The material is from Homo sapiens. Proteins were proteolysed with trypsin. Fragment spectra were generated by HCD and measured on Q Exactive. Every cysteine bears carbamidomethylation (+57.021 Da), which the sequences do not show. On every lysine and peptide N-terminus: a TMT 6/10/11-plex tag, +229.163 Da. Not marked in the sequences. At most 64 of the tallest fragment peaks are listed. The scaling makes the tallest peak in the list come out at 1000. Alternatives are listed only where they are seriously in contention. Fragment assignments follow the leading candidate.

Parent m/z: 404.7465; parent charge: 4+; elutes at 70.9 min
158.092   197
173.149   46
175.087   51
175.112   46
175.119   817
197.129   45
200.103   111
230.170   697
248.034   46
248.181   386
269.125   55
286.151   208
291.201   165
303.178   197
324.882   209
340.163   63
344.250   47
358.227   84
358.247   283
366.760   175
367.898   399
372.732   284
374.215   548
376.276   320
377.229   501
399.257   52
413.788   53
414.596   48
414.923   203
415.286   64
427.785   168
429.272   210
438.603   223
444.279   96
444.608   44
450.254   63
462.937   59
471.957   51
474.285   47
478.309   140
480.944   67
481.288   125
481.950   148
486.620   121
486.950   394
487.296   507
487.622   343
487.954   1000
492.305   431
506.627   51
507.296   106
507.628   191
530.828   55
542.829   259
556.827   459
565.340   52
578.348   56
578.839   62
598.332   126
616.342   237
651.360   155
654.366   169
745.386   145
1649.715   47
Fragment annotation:
* 175.119 = y1
* 303.178 = y2
* 374.215 = y3
* 487.296 = y4
* 616.342 = y5
* 745.386 = y6
* 358.227 = b1
* 358.247 = b2²⁺
* 291.201 = b3³⁺
* 565.340 = b5²⁺
* 377.229 = b5³⁺
* 414.923 = b6³⁺
* 438.603 = b7³⁺
* 481.288 = b8³⁺
* 158.092 = y1-NH3
* 286.151 = y2-NH3
* 598.332 = y5-H2O
* 427.785 = b3-NH3²⁺
* 492.305 = b4-NH3²⁺
* 556.827 = b5-NH3²⁺
* 200.103 = AQ internal
* 230.170 = cleaved tag
Matches:
1) QKREELAQR | 0.99
Elemental formula: C63[13C]8H124N20[15N]2O20
Error: -0.1 ppm
Matched intensity: 51%
Bonds covered: 8 of 8
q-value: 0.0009
From protein: Ensconsin (MAP7, Q14244)
Location: 510-518
Organism: Homo sapiens
Residues the ladder does not order: none